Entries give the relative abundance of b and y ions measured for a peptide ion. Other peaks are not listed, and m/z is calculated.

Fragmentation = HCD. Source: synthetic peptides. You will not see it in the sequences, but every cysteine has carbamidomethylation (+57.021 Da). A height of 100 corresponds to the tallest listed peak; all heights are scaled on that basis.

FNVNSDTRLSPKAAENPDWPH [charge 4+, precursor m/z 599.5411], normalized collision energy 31
• 156.077 — 58 (y1)
• 253.130 — 100 (y2)
• 262.119 — 95 (b2)
• 326.148 — 23 (y5^2+)
• 361.187 — 7 (b3)
• 383.169 — 1 (y6^2+)
• 421.204 — 2 (y11^3+)
• 439.209 — 21 (y3)
• 447.691 — 1 (y7^2+)
• 450.214 — 1 (y12^3+)
• 475.230 — 1 (b4)
• 501.263 — 1 (b14^3+)
• 554.236 — 7 (y4)
• 573.625 — 31 (y15^3+)
• 611.967 — 3 (y16^3+)
• 616.307 — 2 (b11^2+)
• 631.302 — 8 (y11^2+)
• 640.978 — 15 (y17^3+)
• 651.289 — 45 (y5)
• 674.818 — 1 (y12^2+)
• 677.289 — 1 (b6)
• 678.992 — 51 (y18^3+)
• 712.015 — 58 (y19^3+)
• 715.873 — 1 (b13^2+)
• 750.030 — 29 (y20^3+)
• 765.331 — 11 (y6)
• 859.934 — 3 (y15^2+)
• 894.374 — 5 (y7)
• 960.964 — 4 (y17^2+)
• 965.411 — 8 (y8)
• 978.974 — 2 (b18^2+)
• 1017.985 — 7 (y18^2+)
• 1036.448 — 7 (y9)

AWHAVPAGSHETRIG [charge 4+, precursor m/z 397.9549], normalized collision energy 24
• 283.148 — 3 (b5^2+)
• 331.674 — 1 (b6^2+)
• 342.177 — 62 (y10^3+)
• 356.690 — 6 (y6^2+)
• 395.183 — 14 (b3)
• 400.206 — 3 (y7^2+)
• 428.717 — 16 (y8^2+)
• 444.565 — 6 (y13^3+)
• 446.272 — 3 (y4)
• 464.236 — 33 (y9^2+)
• 466.220 — 18 (b4)
• 506.592 — 8 (y14^3+)
• 512.762 — 100 (y10^2+)
• 565.288 — 12 (b5)
• 575.315 — 7 (y5)
• 597.815 — 2 (y12^2+)
• 712.374 — 3 (y6)
• 856.427 — 6 (y8)
• 927.464 — 3 (y9)

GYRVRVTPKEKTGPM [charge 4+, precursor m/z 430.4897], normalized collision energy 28
• 150.058 — 9 (y1)
• 221.092 — 1 (b2)
• 247.111 — 16 (y2)
• 278.164 — 2 (b7^3+)
• 304.133 — 3 (y3)
• 310.515 — 1 (b8^3+)
• 316.685 — 3 (b5^2+)
• 331.663 — 1 (y6^2+)
• 353.214 — 10 (b9^3+)
• 366.219 — 3 (b6^2+)
• 377.193 — 1 (b3)
• 396.228 — 16 (b10^3+)
• 405.180 — 4 (y4)
• 415.232 — 2 (y11^3+)
• 416.743 — 66 (b7^2+)
• 438.926 — 12 (b11^3+)
• 444.236 — 3 (y8^2+)
• 448.255 — 1 (y12^3+)
• 465.269 — 4 (b8^2+)
• 472.609 — 5 (b12^3+)
• 491.616 — 100 (b13^3+)
• 523.967 — 21 (b14^3+)
• 529.317 — 23 (b9^2+)
• 533.275 — 10 (y5)
• 544.294 — 1 (y10^2+)
• 593.838 — 3 (b10^2+)
• 622.345 — 1 (y11^2+)
• 657.886 — 2 (b11^2+)
• 662.318 — 15 (y6)
• 736.920 — 1 (b13^2+)
• 790.413 — 1 (y7)

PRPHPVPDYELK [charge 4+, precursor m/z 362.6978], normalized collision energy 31
• 147.113 — 69 (y1)
• 244.640 — 11 (b4^2+)
• 254.161 — 13 (b2)
• 260.197 — 37 (y2)
• 276.655 — 1 (y4^2+)
• 293.166 — 41 (b5^2+)
• 342.701 — 79 (b6^2+)
• 351.214 — 1 (b3)
• 389.239 — 11 (y3)
• 391.227 — 2 (b7^2+)
• 448.741 — 26 (b8^2+)
• 488.273 — 100 (b4)
• 552.303 — 9 (y4)
• 585.326 — 3 (b5)
• 667.330 — 2 (y5)
• 684.394 — 27 (b6)
• 896.474 — 5 (b8)

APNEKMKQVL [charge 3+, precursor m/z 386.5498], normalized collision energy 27
• 132.102 — 30 (y1)
• 169.097 — 5 (b2)
• 231.170 — 9 (y2)
• 283.140 — 1 (b3)
• 309.686 — 1 (y5^2+)
• 336.163 — 1 (b6^2+)
• 359.229 — 2 (y3)
• 373.733 — 1 (y6^2+)
• 400.210 — 2 (b7^2+)
• 412.183 — 2 (b4)
• 438.255 — 2 (y7^2+)
• 495.276 — 24 (y8^2+)
• 513.774 — 93 (b9^2+)
• 540.278 — 1 (b5)
• 543.802 — 100 (y9^2+)
• 618.364 — 4 (y5)
• 671.318 — 1 (b6)
• 746.459 — 4 (y6)
• 799.413 — 2 (b7)
• 875.502 — 4 (y7)
• 927.472 — 1 (b8)
• 989.545 — 3 (y8)

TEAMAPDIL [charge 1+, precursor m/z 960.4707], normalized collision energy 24
• 231.098 — 1 (b2)
• 245.186 — 2 (y2)
• 302.135 — 4 (b3)
• 360.213 — 1 (y3)
• 433.175 — 5 (b4)
• 457.266 — 100 (y4)
• 504.212 — 22 (b5)
• 528.303 — 19 (y5)
• 601.265 — 2 (b6)
• 659.343 — 5 (y6)
• 716.292 — 5 (b7)
• 730.380 — 4 (y7)
• 829.376 — 35 (b8)

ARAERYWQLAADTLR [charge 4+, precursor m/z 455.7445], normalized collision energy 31
• 175.119 — 9 (y1)
• 288.203 — 8 (y2)
• 292.667 — 2 (b5^2+)
• 354.514 — 3 (b8^3+)
• 374.198 — 3 (b6^2+)
• 389.251 — 26 (y3)
• 467.238 — 13 (b7^2+)
• 504.278 — 28 (y4)
• 531.267 — 100 (b8^2+)
• 575.315 — 56 (y5)
• 587.809 — 48 (b9^2+)
• 623.328 — 26 (b10^2+)
• 646.352 — 19 (y6)
• 658.847 — 5 (b11^2+)
• 716.360 — 4 (b12^2+)
• 759.436 — 2 (y7)

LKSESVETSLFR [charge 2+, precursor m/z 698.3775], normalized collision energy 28
• 175.119 — 4 (y1)
• 242.186 — 38 (b2)
• 322.187 — 3 (y2)
• 329.218 — 7 (b3)
• 435.271 — 2 (y3)
• 458.261 — 5 (b4)
• 522.303 — 5 (y4)
• 545.293 — 2 (b5)
• 623.351 — 11 (y5)
• 641.836 — 38 (y11^2+)
• 644.361 — 5 (b6)
• 752.394 — 20 (y6)
• 773.404 — 3 (b7)
• 851.462 — 12 (y7)
• 874.452 — 1 (b8)
• 938.494 — 25 (y8)
• 961.484 — 1 (b9)
• 1067.537 — 16 (y9)
• 1074.568 — 1 (b10)
• 1154.569 — 100 (y10)
• 1221.636 — 1 (b11)
• 1282.664 — 1 (y11)

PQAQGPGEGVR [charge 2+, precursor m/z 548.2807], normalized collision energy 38
• 175.119 — 20 (y1)
• 226.119 — 72 (b2)
• 274.187 — 2 (y2)
• 297.156 — 26 (b3)
• 307.666 — 5 (y6^2+)
• 331.209 — 23 (y3)
• 336.177 — 1 (y7^2+)
• 425.214 — 5 (b4)
• 460.251 — 3 (y4)
• 482.236 — 5 (b5)
• 499.754 — 1 (y10^2+)
• 517.273 — 7 (y5)
• 579.289 — 1 (b6)
• 614.326 — 32 (y6)
• 636.310 — 2 (b7)
• 671.347 — 66 (y7)
• 765.353 — 1 (b8)
• 799.406 — 27 (y8)
• 822.374 — 1 (b9)
• 870.443 — 100 (y9)
• 998.501 — 18 (y10)

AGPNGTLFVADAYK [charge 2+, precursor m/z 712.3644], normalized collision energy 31
• 129.066 — 4 (b2)
• 147.113 — 26 (y1)
• 226.119 — 5 (b3)
• 310.176 — 30 (y2)
• 340.162 — 8 (b4)
• 381.213 — 40 (y3)
• 397.183 — 6 (b5)
• 496.240 — 32 (y4)
• 498.231 — 6 (b6)
• 567.277 — 62 (y5)
• 611.315 — 4 (b7)
• 648.335 — 63 (y12^2+)
• 666.346 — 52 (y6)
• 676.846 — 9 (y13^2+)
• 758.383 — 2 (b8)
• 813.414 — 100 (y7)
• 857.452 — 2 (b9)
• 926.498 — 69 (y8)
• 928.489 — 1 (b10)
• 1027.546 — 30 (y9)
• 1043.516 — 2 (b11)
• 1084.567 — 56 (y10)
• 1114.553 — 1 (b12)
• 1198.610 — 33 (y11)
• 1295.663 — 3 (y12)
• 1352.684 — 1 (y13)

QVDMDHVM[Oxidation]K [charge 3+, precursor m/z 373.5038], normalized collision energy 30
• 147.113 — 67 (y1)
• 228.134 — 4 (b2)
• 265.641 — 42 (y4^2+)
• 294.148 — 72 (y2)
• 323.155 — 39 (y5^2+)
• 388.675 — 48 (y6^2+)
• 393.217 — 51 (y3)
• 446.189 — 100 (y7^2+)
• 486.699 — 14 (b8^2+)
• 530.276 — 56 (y4)
• 645.302 — 68 (y5)
• 776.343 — 10 (y6)
• 891.370 — 10 (y7)

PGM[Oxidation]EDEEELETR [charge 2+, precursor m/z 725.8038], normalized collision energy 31
• 155.081 — 48 (b2)
• 175.119 — 40 (y1)
• 276.167 — 89 (y2)
• 302.117 — 47 (b3)
• 405.209 — 28 (y3)
• 431.159 — 25 (b4)
• 518.293 — 60 (y4)
• 546.186 — 45 (b5)
• 647.336 — 60 (y5)
• 648.767 — 23 (y10^2+)
• 776.378 — 50 (y6)
• 905.421 — 87 (y7)
• 1020.448 — 100 (y8)
• 1149.491 — 63 (y9)
• 1175.441 — 19 (b10)
• 1296.526 — 15 (y10)
• 1353.547 — 65 (y11)